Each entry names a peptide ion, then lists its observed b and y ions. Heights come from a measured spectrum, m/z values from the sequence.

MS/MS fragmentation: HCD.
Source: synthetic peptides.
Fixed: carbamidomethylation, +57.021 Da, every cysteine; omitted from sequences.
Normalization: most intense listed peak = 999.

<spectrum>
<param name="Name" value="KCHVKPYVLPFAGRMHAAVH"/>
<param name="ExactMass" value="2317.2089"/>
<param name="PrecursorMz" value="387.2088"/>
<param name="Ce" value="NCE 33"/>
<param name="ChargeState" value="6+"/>
<masses>156.077 199.113 213.600 255.145 267.643 289.133 326.182 327.181 338.185 366.187 375.708 397.219 398.538 426.192 436.233 439.724 457.239 475.243 506.773 525.260 534.278 548.777 597.303 653.355 665.319 750.408 878.441 913.471 949.478</masses>
<heights>999 3 8 117 5 25 47 16 4 24 16 43 200 36 13 57 82 235 111 88 10 240 27 31 5 5 6 62 5</heights>
<assignment>"y1" "y4++" "b3++" "y2" "y5++" "b2" "y3" "b5++" "b8+++" "y10+++" "b6++" "y4" "y11+++" "b3" "y12+++" "y8++" "b7++" "y9++" "b8++" "b4" "y5" "y10++" "y11++" "b5" "y6" "b6" "y8" "b7" "y9"</assignment>
</spectrum>

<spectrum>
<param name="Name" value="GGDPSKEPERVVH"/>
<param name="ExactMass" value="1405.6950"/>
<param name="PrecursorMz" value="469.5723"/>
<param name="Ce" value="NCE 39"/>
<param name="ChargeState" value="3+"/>
<masses>115.050 156.077 230.077 255.145 255.661 327.130 354.214 368.709 414.162 433.230 497.277 510.315 527.252 540.793 576.786 589.320 639.357 671.299 736.410 865.453 993.548 1080.580</masses>
<heights>388 945 154 81 23 11 26 225 8 43 124 79 60 236 12 81 43 14 999 303 53 84</heights>
<assignment>"b2" "y1" "b3" "y2" "y4++" "b4" "y3" "y6++" "b5" "y7++" "y8++" "y4" "b10++" "y9++" "b11++" "y10++" "y5" "b7" "y6" "y7" "y8" "y9"</assignment>
</spectrum>

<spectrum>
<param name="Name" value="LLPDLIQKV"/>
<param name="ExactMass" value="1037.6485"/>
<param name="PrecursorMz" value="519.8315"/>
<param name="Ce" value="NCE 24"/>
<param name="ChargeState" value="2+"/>
<masses>118.086 227.175 246.181 324.228 374.240 406.747 439.255 461.292 463.289 487.324 552.339 600.408 665.423 715.435 793.482 812.488 921.577 925.572</masses>
<heights>3 201 11 1 10 999 6 4 21 10 5 13 5 11 6 404 2 4</heights>
<assignment>"y1" "b2" "y2" "b3" "y3" "y7++" "b4" "b8++" "y8++" "y4" "b5" "y5" "b6" "y6" "b7" "y7" "b8" "y8"</assignment>
</spectrum>